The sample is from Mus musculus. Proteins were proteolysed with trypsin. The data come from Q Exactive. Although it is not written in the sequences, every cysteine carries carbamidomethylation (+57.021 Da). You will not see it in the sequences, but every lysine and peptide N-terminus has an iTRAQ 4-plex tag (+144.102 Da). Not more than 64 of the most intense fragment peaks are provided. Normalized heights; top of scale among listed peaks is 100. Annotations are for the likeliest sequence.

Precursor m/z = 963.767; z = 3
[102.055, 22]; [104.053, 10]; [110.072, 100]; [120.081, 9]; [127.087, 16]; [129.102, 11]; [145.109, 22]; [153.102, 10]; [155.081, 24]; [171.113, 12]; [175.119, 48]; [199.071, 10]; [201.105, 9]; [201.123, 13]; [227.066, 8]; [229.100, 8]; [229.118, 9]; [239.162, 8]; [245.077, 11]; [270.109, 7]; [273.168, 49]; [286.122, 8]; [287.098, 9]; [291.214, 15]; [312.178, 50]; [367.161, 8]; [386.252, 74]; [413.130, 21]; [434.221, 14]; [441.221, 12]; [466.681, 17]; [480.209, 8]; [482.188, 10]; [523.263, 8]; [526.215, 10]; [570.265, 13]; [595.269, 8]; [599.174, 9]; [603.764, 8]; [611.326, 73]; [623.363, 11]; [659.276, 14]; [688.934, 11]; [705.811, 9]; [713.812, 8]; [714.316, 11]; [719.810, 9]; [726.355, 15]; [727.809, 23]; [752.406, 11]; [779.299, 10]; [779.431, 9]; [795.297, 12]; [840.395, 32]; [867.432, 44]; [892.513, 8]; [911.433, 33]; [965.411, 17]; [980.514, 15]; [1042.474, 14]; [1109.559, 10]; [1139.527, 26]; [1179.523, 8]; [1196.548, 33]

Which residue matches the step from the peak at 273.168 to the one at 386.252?
Gap of 113.084 observed, consistent with residue mass 113.084 for leucine or isoleucine (L/I).

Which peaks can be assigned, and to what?
175.119 → y1 +R
312.178 → y2 +H
441.221 → y3 +E
611.326 → y5 +GL
726.355 → y6 +D
840.395 → y7 +N
911.433 → y8 +A
1042.474 → y9 +M
1139.527 → y10 +P
570.265 → y10++
1196.548 → y11 +G
273.168 → b1 +Q
386.252 → b2 +I
965.411 → b7
1179.523 → y11-NH3
623.363 → b5-H3PO4
752.406 → b6-H3PO4
867.432 → b7-H3PO4
980.514 → b8-H3PO4
1109.559 → b9-H3PO4
127.087 → internal GP-CO
155.081 → internal GP
171.113 → internal GL
201.105 → internal PM-CO
201.123 → internal DL-CO
227.066 → internal ED-H2O
229.100 → internal PM
229.118 → internal DL
245.077 → internal ED
286.122 → internal GPM
287.098 → internal NDG
102.055 → immonium E
104.053 → immonium M
110.072 → immonium H
145.109 → intact tag

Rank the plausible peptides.
QIPS(ph)AEDLETDGGGVGPMANDGLEHR (confidence 99%)

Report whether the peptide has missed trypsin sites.
No missed cleavages.

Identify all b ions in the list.
b1, b2 and b7.